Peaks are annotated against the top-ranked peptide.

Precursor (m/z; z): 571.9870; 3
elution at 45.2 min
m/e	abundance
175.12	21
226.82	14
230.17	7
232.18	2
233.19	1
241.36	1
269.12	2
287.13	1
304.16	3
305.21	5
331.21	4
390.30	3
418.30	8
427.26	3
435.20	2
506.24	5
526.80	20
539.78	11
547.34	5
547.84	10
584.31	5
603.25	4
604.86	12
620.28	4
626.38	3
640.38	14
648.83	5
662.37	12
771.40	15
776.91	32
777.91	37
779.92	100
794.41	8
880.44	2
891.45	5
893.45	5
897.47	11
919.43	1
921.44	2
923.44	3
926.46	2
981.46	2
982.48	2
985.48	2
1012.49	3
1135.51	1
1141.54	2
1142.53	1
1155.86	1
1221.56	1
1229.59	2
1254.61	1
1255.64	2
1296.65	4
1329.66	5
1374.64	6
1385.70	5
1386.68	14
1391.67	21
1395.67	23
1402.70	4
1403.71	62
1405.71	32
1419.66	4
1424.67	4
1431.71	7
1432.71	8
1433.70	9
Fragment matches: 175.12 is y1; 304.16 is y2; 435.20 is y3; 506.24 is y4; 620.28 is y5; 526.80 is y6++; 584.31 is y7++; 1296.65 is y8; 648.83 is y8++; 418.30 is b1; 547.34 is b2; 662.37 is b3; 547.84 is b4++; 604.86 is b5++; 640.38 is b6++; 287.13 is y2-NH3; 603.25 is y5-NH3; 390.30 is a1; 305.21 is whole tag
Suggested sequence: (+304.21)-IEDK(+304.21)NAMER, 0.99
Calculated monoisotopic mass: 1712.9377 Da
Error: +0.9 ppm
Intensity explained: 22%
Bonds covered: 8 of 8
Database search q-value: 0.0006
Neutral mass: 1712.939 Da
Residues the ladder does not order: none

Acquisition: Proteolysis: trypsin. The instrument in this experiment was Orbitrap Fusion Lumos.